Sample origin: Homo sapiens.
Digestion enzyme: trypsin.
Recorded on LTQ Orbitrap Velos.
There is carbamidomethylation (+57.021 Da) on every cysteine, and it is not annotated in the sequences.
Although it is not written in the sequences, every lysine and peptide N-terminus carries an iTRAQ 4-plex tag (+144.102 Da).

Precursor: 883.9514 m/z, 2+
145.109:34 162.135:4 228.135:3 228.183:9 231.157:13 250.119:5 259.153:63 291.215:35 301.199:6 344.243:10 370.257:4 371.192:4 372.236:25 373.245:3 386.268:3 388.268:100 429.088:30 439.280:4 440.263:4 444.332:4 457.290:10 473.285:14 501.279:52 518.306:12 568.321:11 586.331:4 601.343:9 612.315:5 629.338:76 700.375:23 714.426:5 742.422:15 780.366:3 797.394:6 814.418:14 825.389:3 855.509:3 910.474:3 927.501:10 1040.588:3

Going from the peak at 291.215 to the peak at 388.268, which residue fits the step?
The spacing comes out at 97.053. That corresponds to proline (P), residue mass 97.053.

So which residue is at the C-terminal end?
Lysine, symbol K.

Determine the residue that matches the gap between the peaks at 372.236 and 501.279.
The observed gap, 129.043, agrees with the residue mass of glutamate (E), 129.043.

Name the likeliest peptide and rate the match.
NLEQILNGGES(+79.97)PK
Confidence: 99%

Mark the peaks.
- y_1, 291.215
- y_2, 388.268
- b_1, 259.153
- b_2, 372.236
- b_3, 501.279
- b_4, 629.338
- b_5, 742.422
- b_6, 855.509
- y_2-H2O, 370.257
- y_3-H3PO4, 457.290
- y_4-H3PO4, 586.331
- y_6-H3PO4, 700.375
- y_7-H3PO4, 814.418
- y_8-H3PO4, 927.501
- y_9-H3PO4, 1040.588
- b_4-NH3, 612.315
- a_1, 231.157
- a_2, 344.243
- a_3, 473.285
- a_4, 601.343
- a_5, 714.426
- internal-LN, 228.135
- internal-LEQ, 371.192
- tag ion, 145.109

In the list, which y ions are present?
y1 and y2.

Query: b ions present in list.
b1, b2, b3, b4, b5 and b6.

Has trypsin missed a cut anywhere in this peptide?
Zero.

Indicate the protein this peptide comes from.
Striatin-3 (STRN3, Q13033), residues 219 to 231.